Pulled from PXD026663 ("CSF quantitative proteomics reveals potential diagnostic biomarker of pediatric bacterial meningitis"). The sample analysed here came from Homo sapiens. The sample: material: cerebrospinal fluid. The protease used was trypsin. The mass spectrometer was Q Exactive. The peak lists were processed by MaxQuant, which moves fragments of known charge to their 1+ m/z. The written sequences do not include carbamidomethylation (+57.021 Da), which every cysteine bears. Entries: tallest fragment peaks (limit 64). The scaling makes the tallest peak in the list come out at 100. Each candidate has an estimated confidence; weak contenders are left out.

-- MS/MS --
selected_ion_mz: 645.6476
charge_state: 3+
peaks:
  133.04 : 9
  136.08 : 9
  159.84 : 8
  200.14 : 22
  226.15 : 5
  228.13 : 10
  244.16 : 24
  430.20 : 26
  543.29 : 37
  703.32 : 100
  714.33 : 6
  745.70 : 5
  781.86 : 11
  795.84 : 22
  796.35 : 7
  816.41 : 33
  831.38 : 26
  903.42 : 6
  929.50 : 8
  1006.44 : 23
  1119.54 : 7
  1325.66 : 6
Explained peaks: 430.20 [y(4)], 543.29 [y(5) +L], 703.32 [y(6) +C], 816.41 [y(7) +L], 929.50 [y(8) +L], 228.13 [b(2) +NL], 714.33 [b(6)], 1006.44 [b(8) +YE], 1119.54 [b(9) +L], 200.14 [a(2)], 133.04 [imm(C(cam))], 136.08 [imm(Y)]
Best match: NLNEKDYELLCLD(-h2o)GTR (prob. 25%); else NLNEKDYELLCLDGT(-h2o)R (prob. 10%)
The doubt is over which residue is modified.
Measured neutral mass: 1933.921 Da